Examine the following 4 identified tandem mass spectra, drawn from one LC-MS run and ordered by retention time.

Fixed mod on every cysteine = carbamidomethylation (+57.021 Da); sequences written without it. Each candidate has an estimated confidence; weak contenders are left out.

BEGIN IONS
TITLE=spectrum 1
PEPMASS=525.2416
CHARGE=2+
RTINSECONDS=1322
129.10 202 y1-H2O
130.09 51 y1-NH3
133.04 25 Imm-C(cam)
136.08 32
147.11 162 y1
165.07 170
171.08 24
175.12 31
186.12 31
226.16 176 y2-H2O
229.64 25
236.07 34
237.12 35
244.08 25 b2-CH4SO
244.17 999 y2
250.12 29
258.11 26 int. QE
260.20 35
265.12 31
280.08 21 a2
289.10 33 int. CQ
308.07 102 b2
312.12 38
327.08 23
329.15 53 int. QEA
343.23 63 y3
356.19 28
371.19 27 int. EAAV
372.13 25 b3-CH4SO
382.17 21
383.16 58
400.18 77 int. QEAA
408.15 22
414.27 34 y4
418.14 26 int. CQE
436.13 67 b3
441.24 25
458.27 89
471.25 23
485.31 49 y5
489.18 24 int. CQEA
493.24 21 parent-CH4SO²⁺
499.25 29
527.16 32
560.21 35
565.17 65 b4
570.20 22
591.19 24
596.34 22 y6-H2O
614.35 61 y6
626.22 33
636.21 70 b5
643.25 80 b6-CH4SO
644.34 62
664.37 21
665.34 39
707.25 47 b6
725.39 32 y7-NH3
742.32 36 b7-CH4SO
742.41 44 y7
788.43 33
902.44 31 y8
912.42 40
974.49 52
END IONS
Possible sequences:
1) M[Oxidation]CQEAAVPK (confidence 99%)
Modified residues: oxidation on M1
Chemical formula: C42H72N12O15S2
Calculated mass: 1048.4682 Da
Bond coverage: 8 of 8
Taxon: Homo sapiens
Order not shown by the fragments: none

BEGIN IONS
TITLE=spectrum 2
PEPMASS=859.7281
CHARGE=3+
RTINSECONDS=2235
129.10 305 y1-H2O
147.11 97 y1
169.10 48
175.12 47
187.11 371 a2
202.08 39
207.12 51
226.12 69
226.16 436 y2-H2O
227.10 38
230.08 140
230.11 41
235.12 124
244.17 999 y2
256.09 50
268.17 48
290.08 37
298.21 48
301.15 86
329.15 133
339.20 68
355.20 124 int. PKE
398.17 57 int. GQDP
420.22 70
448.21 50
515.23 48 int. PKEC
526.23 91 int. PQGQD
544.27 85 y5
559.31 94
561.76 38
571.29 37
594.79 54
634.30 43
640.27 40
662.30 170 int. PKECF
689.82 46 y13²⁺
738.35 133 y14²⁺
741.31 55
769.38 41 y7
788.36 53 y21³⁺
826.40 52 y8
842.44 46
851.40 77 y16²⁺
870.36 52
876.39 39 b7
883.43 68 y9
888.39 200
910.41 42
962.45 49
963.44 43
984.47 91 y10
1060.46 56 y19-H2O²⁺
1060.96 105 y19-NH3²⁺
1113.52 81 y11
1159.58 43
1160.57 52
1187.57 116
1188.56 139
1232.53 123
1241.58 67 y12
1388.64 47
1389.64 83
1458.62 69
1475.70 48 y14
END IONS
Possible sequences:
1) DVPKECFPEPHQETGGPQGQDPK (confidence 99%)
Modified residues: only the fixed ones
Chemical formula: C110H165N31O39S
Calculated mass: 2576.1602 Da
Bond coverage: 13 of 22
Taxon: Homo sapiens
Order not shown by the fragments: D1-V2, P3-F7, P8-E9, P17-Q18, G19-D21

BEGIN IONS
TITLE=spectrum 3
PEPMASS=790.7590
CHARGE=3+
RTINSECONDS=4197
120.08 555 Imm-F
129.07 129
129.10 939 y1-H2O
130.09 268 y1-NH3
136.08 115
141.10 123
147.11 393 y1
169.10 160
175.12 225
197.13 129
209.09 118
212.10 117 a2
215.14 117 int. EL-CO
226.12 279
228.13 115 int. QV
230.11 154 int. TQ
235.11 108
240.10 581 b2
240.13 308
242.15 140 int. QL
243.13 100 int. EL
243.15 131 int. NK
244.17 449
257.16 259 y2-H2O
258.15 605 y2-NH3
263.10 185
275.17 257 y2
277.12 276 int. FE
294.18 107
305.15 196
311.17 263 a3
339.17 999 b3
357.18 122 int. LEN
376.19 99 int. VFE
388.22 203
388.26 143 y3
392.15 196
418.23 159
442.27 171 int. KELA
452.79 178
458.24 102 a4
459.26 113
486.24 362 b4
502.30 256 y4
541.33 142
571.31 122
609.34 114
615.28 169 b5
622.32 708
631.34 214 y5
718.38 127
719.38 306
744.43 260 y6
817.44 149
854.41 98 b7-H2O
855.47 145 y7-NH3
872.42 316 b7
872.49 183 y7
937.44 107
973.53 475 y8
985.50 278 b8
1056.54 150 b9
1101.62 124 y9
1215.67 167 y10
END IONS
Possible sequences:
1) [Gln->pyro-Glu]-QQVFEKELAVNKTQLENIQK (confidence 99%)
Modified residues: cyclisation to pyroglutamate on the N-terminus
Chemical formula: C105H172N28O34
Calculated mass: 2369.2591 Da
Bond coverage: 17 of 19
Taxon: Homo sapiens
Order not shown by the fragments: Q1-Q2, K6-E7

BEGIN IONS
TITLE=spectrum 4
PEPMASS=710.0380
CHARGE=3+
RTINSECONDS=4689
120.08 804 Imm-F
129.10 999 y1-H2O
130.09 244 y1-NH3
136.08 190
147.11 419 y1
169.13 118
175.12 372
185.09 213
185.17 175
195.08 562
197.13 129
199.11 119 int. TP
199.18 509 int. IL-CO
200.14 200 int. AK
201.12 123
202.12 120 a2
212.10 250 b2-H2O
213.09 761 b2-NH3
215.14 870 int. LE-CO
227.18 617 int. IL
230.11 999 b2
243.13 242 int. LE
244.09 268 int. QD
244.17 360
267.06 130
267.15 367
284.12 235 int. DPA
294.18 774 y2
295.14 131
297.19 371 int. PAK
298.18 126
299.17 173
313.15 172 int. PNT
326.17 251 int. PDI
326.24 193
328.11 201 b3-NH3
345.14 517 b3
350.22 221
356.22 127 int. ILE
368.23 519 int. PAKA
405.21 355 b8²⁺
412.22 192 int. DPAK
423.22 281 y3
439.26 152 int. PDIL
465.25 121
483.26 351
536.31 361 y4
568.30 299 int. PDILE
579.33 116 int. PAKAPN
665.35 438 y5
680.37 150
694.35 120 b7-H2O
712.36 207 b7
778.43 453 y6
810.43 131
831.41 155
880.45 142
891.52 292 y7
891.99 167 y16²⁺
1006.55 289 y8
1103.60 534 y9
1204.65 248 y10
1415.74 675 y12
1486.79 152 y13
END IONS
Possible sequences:
1) TQDPAKAPNTPDILEIEFK via the M+1 peak (confidence 90%)
Modified residues: none
Chemical formula: C95H151N23O32
Calculated mass: 2126.0895 Da
Bond coverage: 15 of 18
Taxon: Homo sapiens
Order not shown by the fragments: T1-Q2, P4-K6

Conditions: Origin (species): Homo sapiens. Sample details: clinical group: histologically normal; time: fetal; material: liver; extract: basic reversed-phase peptide fractionation; method: basic reversed-phase fractionation, LTQ Orbitrap Elite; fraction: 04. The digesting enzyme was trypsin. The technique used to fragment the peptides was HCD.